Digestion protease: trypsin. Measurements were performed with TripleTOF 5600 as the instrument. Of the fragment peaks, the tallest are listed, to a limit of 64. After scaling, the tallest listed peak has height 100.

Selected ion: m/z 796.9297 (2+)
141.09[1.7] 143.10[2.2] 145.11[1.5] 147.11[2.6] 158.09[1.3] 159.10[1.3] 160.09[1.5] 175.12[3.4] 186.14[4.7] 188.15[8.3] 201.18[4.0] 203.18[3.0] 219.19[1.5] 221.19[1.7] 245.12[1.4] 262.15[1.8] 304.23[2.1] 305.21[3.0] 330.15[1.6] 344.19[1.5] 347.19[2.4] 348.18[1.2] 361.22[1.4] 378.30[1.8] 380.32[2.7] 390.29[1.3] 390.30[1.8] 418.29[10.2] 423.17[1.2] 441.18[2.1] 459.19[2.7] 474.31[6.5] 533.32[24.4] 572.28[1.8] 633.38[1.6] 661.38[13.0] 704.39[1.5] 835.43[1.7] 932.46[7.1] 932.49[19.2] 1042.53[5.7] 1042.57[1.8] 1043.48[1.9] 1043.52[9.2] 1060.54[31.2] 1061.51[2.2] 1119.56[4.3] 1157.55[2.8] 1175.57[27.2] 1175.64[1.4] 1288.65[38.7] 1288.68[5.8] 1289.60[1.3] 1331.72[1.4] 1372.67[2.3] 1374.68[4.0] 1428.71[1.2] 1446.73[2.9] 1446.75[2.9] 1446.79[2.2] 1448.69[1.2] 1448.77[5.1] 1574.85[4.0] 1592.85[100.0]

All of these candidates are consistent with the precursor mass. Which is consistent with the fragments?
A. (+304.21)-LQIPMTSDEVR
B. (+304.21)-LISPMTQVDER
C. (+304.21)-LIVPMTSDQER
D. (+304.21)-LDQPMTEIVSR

D, that is, (+304.21)-LDQPMTEIVSR. In terms of matched b and y ions, the counts are 3 for A, 3 for B, 3 for C and 14 for D.

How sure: 99%
Marked peaks: 158.09 is y1-NH3; 175.12 is y1; 245.12 is y2-NH3; 262.15 is y2; 305.21 is whole tag; 330.15 is internal PMT; 344.19 is y3-NH3; 361.22 is y3; 390.30 is a1; 418.29 is b1; 459.19 is internal PMTE; 474.31 is y4; 533.32 is b2; 633.38 is a3; 661.38 is b3; 704.39 is y6; 835.43 is y7; 932.49 is y8; 1042.53 is y9-H2O; 1043.52 is y9-NH3; 1060.54 is y9; 1119.56 is b7; 1157.55 is y10-H2O; 1175.57 is y10; 1331.72 is b9; 1592.85 is parent